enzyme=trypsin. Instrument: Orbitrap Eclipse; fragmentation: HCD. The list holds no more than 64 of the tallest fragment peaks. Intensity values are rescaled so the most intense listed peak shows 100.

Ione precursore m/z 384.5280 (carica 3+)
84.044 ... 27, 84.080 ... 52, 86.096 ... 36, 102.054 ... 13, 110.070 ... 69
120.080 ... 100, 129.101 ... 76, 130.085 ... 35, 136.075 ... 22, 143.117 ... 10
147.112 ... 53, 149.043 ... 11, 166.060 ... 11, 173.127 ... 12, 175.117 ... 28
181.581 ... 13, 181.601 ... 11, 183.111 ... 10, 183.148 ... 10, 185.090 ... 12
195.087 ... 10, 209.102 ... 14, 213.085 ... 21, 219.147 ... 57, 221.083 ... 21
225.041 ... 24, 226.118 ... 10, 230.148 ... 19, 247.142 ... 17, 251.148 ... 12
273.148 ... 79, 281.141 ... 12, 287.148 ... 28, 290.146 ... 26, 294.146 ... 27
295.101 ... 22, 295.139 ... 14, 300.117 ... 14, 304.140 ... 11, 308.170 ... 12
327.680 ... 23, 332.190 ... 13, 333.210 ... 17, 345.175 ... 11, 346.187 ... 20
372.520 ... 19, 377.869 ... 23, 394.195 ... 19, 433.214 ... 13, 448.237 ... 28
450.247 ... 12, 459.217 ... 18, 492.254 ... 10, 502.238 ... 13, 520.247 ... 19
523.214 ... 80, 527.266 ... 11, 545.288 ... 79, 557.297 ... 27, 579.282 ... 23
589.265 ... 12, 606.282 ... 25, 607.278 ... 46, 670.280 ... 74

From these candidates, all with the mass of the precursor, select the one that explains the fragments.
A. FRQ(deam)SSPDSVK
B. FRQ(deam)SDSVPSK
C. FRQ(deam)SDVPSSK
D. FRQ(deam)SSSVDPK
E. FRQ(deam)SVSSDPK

It is A, FRQ(deam)SSPDSVK.

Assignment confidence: 0.99
Assignments: 84.080 Imm-K-NH3; 120.080 Imm-F; 129.101 y(1)-H2O; 130.085 y(1)-NH3; 147.112 y(1); 273.148 y(5) 2+; 287.148 b(2)-NH3; 295.139 b(5)-H2O 2+; 300.117 SPD internal; 304.140 b(5) 2+; 333.210 y(3); 433.214 b(3); 448.237 y(4); 492.254 a(4); 502.238 b(4)-H2O; 520.247 b(4); 545.288 y(5); 579.282 a(5); 589.265 b(5)-H2O; 607.278 b(5)